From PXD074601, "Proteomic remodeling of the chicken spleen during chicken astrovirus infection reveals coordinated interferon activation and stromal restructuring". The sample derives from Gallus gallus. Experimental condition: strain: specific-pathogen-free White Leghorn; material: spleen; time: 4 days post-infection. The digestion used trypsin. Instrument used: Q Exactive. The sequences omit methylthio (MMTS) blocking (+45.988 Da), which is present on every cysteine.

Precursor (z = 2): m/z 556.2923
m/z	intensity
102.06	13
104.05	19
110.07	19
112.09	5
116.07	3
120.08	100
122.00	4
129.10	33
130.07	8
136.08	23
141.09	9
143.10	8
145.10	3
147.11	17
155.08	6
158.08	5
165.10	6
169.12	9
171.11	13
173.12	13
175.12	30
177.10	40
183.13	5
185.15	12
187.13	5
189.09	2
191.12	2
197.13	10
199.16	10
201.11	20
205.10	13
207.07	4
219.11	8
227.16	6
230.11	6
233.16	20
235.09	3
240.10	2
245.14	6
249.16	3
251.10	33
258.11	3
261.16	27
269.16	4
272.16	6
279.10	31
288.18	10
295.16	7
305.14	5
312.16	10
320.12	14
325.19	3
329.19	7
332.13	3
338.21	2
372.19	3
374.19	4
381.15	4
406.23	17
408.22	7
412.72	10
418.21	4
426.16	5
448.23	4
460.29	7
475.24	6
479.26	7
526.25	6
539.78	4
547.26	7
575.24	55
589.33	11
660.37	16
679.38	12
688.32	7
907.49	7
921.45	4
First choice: GFDLTVAFNK
Reliability: firm, 99%
Calculated monoisotopic mass: 1110.5710 Da; Precursor mass error: -0.8 ppm; Explained intensity: 28%; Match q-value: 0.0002; Order taken from the database: G1-F2, T5-V6
Peak labels: {"120.08": "F immonium", "147.11": "y1", "177.10": "a2", "205.10": "b2", "261.16": "y2", "272.16": "internal-TVA", "320.12": "b3", "408.22": "y3", "479.26": "y4", "679.38": "y6", "907.49": "y8"}